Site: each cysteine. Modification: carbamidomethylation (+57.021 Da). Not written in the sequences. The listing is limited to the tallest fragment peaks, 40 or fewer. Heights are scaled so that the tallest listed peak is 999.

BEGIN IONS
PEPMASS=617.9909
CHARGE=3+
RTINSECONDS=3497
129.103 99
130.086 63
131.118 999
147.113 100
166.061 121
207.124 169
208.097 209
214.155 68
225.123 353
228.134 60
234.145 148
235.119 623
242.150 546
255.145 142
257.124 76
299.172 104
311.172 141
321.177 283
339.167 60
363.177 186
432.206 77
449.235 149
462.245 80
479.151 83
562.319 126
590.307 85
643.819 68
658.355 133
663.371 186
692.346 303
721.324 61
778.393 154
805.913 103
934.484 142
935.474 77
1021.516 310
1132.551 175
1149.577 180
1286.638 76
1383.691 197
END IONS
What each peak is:
147.113	y1
234.145	y2
321.177	y3
449.235	y4
225.123	y4^2+
562.319	y5
663.371	y6
778.393	y7
934.484	y9
1021.516	y10
1149.577	y11
1286.638	y12
643.819	y12^2+
1383.691	y13
692.346	y13^2+
805.913	y16^2+
242.150	b2
299.172	b3
129.103	y1-H2O
130.086	y1-NH3
432.206	y4-NH3
1132.551	y11-NH3
214.155	a2
207.124	internal PH-CO
228.134	internal GAV
235.119	internal PH
257.124	internal QGA
363.177	internal PHQ
462.245	internal VPHQ
Top hit: LQGAVPHQSGVDTLQSSK 99%
Modifications: none; Chemical formula: C78H130N24O28; Calculated monoisotopic mass: 1850.9486 Da; Mass error: +1.2 ppm; Matched intensity: 71%; Cleavages seen: 14 of 17; Protein's organism: Leishmania tarentolae; Order not shown by the fragments: L1-Q2, A4-V5, G10-V11

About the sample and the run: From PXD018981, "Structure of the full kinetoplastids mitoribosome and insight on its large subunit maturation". The study covers Leishmania tarentolae and Trypanosoma cruzi cruzi. The digestion used trypsin. Which instrument and fragmentation? Q Exactive and HCD.